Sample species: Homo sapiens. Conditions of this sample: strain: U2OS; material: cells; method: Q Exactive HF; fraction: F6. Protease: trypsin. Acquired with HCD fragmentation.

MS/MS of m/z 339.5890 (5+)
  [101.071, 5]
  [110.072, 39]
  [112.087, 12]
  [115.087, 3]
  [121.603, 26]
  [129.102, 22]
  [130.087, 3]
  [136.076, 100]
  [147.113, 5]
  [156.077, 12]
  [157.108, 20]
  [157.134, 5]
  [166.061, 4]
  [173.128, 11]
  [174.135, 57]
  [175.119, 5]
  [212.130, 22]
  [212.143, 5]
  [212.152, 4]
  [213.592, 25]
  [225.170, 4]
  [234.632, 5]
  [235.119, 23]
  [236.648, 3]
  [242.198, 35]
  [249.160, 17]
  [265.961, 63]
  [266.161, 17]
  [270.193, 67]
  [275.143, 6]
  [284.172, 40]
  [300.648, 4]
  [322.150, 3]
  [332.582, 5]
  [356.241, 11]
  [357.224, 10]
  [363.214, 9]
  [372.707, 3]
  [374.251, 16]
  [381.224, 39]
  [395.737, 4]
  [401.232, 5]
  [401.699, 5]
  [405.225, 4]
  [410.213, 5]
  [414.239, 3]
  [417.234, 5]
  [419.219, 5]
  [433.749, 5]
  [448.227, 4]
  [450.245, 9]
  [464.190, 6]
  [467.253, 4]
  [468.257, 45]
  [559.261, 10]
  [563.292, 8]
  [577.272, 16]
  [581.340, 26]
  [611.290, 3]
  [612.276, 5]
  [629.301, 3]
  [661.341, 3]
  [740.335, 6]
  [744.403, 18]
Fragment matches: 147.113 [y1] | 284.172 [y2] | 381.224 [y3] | 468.257 [y4] | 234.632 [y4^2] | 581.340 [y5] | 744.403 [y6] | 372.707 [y6^2] | 270.193 [b2] | 357.224 [b3] | 419.219 [b7^2] | 129.102 [y1-H2O] | 130.087 [y1-NH3] | 266.161 [y2-H2O] | 363.214 [y3-H2O] | 450.245 [y4-H2O] | 410.213 [b7-H2O^2] | 467.253 [b8-NH3^2] | 242.198 [a2] | 235.119 [PH internal] | 322.150 [SPH internal] | 101.071 [immonium Q] | 110.072 [immonium H] | 112.087 [immonium R-NH3] | 136.076 [immonium Y]
Match: RISQQHSIYISPHK
Conf.: 99%
Formula: C75H120N24O21 | Calculated monoisotopic mass: 1692.9060 Da | Mass error: +1.5 ppm | Matched intensity: 57% | Bond coverage: 9 of 13 | From protein: Retinoblastoma-like protein 1 (RBL1, P28749) | Position in protein: 978-991 | Taxon: Homo sapiens | Observed mass: 1692.909 Da | Residues whose order the peaks leave open: R1-I2, Q4-S7